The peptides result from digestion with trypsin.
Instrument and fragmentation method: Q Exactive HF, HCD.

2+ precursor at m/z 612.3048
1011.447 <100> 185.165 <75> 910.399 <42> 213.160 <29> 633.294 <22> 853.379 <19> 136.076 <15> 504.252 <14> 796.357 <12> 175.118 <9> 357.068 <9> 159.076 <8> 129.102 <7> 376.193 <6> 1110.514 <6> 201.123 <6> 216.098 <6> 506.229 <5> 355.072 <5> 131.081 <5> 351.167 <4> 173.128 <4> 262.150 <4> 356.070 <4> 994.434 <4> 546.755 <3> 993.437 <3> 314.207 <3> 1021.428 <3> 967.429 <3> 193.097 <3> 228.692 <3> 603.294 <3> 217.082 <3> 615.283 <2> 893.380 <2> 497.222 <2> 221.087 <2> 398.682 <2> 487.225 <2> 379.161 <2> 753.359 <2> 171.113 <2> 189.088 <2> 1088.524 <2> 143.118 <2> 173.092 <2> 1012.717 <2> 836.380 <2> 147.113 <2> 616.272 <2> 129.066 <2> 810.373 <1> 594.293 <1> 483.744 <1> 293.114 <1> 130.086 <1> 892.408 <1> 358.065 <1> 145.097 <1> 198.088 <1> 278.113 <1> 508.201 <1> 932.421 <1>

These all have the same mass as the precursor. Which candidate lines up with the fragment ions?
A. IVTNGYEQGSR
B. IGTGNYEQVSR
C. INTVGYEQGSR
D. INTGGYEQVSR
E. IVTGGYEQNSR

IVTGGYEQNSR (E).

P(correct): 0.99
Fragment ions: 131.081 -> int(TG-CO), 136.076 -> imm(Y), 159.076 -> int(TG), 173.128 -> int(VT-CO), 175.118 -> y1+, 185.165 -> a2+, 198.088 -> int(TGG-H2O), 201.123 -> int(VT), 213.160 -> b2+, 216.098 -> int(TGG), 262.150 -> y2+, 278.113 -> int(GGY), 293.114 -> int(YE), 314.207 -> b3+, 376.193 -> y3+, 379.161 -> int(TGGY), 398.682 -> y6++, 487.225 -> y4-NH3+, 497.222 -> y9-H2O++, 504.252 -> y4+, 506.229 -> y9++, 546.755 -> y10-H2O++, 603.294 -> prec-H2O++, 615.283 -> y5-H2O+, 616.272 -> y5-NH3+, 633.294 -> y5+, 796.357 -> y6+, 853.379 -> y7+, 893.380 -> y8-NH3+, 910.399 -> y8+, 993.437 -> y9-H2O+, 994.434 -> y9-H2O+ isotope, 1011.447 -> y9+, 1110.514 -> y10+